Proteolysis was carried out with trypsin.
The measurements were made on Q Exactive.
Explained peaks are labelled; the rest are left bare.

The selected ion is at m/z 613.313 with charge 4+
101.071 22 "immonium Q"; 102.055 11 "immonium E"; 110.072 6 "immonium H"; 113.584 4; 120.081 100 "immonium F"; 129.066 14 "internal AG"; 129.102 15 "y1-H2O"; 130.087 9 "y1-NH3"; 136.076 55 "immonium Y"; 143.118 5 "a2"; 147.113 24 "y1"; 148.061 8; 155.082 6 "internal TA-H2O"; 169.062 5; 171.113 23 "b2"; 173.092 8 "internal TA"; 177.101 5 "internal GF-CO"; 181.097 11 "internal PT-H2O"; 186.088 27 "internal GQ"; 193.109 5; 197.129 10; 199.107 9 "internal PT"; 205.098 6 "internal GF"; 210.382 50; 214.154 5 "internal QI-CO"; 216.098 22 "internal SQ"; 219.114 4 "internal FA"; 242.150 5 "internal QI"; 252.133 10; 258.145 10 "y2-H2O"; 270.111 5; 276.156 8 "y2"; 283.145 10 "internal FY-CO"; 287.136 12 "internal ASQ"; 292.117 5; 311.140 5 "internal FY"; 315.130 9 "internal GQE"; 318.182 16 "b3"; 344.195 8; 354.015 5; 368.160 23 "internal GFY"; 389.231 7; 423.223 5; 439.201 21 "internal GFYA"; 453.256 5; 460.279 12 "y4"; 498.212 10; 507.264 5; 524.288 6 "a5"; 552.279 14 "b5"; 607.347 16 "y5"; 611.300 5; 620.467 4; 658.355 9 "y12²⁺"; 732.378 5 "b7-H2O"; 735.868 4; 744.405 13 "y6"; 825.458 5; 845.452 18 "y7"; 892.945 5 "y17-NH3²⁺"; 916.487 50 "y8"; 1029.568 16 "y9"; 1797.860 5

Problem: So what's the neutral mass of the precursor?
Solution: Subtract 1.00728 from the m/z and multiply the result by 4: 2449.223 Da.

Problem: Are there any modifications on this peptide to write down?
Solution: No.

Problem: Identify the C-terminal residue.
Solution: Lysine, K.

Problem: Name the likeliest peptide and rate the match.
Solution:
* LGFYAPTAGQEASQIATHFALEK 99%